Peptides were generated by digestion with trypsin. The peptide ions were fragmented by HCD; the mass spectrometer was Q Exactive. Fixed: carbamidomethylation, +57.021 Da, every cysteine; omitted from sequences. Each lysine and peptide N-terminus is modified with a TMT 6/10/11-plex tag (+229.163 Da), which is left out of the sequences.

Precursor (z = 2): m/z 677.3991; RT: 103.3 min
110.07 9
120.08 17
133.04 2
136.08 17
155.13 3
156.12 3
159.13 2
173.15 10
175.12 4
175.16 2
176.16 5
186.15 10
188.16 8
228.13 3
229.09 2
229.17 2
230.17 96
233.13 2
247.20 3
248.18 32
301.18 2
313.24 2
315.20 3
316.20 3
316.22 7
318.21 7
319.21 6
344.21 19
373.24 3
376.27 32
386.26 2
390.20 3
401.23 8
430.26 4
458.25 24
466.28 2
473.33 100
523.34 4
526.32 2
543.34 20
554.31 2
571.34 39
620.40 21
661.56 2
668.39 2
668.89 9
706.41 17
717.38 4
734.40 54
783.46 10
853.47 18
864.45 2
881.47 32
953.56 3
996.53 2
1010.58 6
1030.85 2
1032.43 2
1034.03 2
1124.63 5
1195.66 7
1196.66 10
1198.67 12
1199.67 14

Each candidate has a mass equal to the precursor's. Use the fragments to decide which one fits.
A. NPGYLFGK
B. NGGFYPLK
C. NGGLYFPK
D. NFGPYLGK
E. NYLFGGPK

NGGLYFPK, listed as C.

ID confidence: 0.99
Peak labels: 376.27 = y1, 473.33 = y2, 620.40 = y3, 783.46 = y4, 953.56 = y6, 1010.58 = y7, 344.21 = b1, 401.23 = b2, 458.25 = b3, 571.34 = b4, 734.40 = b5, 881.47 = b6, 554.31 = b4-NH3, 717.38 = b5-NH3, 864.45 = b6-NH3, 316.22 = a1, 373.24 = a2, 430.26 = a3, 543.34 = a4, 706.41 = a5, 853.47 = a6, 668.39 = precursor-H2O^2, 668.89 = precursor-NH3^2, 228.13 = GGL internal, 120.08 = imm. F, 136.08 = imm. Y, 230.17 = intact tag